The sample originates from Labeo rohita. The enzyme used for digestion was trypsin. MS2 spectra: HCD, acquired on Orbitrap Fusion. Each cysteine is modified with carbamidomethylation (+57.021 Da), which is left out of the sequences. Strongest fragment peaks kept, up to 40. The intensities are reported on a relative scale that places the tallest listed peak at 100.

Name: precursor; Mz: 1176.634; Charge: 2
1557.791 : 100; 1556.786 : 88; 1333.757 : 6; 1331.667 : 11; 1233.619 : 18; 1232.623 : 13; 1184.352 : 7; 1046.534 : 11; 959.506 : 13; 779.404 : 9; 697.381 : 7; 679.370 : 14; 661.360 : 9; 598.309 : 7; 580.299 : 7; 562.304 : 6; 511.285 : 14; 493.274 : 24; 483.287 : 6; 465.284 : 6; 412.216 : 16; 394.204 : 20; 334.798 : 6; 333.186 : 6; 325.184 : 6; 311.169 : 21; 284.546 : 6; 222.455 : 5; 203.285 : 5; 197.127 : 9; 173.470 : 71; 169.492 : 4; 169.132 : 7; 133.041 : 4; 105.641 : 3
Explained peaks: 333.19 is y3 +ASR, 959.51 is y9, 1046.53 is y10 +S, 1232.62 is y11 +W, 1331.67 is y12 +V, 1556.79 is y14 +PQ, 697.38 is b7, 679.37 is b7-H2O, 311.17 is internal PVN, 325.18 is internal VPQ, 412.22 is internal PVNT, 511.29 is internal PVNTV, 1233.62 is y11 13C, 1557.79 is y14 13C
Match: VSVPVNTVPQVWSPTSDIIASR (prob. 90%)
PTMs: none; Chemical formula: C105H170N28O33; Theoretical neutral mass: 2351.2485 Da; Intensity explained: 60%; Bond coverage: 7 of 21